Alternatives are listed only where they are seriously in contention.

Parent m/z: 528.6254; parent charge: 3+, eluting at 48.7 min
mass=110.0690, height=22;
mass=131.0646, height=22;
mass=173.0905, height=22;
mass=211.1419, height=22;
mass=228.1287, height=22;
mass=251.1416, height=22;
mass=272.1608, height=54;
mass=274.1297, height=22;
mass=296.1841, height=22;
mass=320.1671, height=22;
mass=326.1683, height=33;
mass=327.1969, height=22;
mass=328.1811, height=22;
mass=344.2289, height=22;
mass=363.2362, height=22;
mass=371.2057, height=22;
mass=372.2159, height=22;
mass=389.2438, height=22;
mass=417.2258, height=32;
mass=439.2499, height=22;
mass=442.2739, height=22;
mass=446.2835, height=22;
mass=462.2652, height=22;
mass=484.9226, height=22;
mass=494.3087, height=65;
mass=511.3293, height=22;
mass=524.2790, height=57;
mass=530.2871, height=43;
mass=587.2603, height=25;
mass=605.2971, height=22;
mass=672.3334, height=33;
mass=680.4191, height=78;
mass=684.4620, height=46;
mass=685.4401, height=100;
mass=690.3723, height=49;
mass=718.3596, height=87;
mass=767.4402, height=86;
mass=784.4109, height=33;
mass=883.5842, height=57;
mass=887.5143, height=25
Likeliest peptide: LPFTAMGVSSVIHPK
P(correct): 99%
Intensity explained: 30%; Bonds covered: 7 of 14; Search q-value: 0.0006; Protein match: Oxygen-dependent coproporphyrinogen-III oxidase, mitochondrial (Cpox, P36552); Protein positions: 225-239; Organism: Mus musculus; Order not fixed by the main ion series: L1-P2, F3-A5, S10-V11, I12-K15
Fragment ions:
Imm-H	110.0690
b2	211.1419
y9^2+	462.2652
y4	494.3087
b5	530.2871
y6	680.4191
b7	718.3596
y7	767.4402

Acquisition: Species sampled: Mus musculus. The digest was prepared with trypsin. Instrument for these spectra: TripleTOF 5600.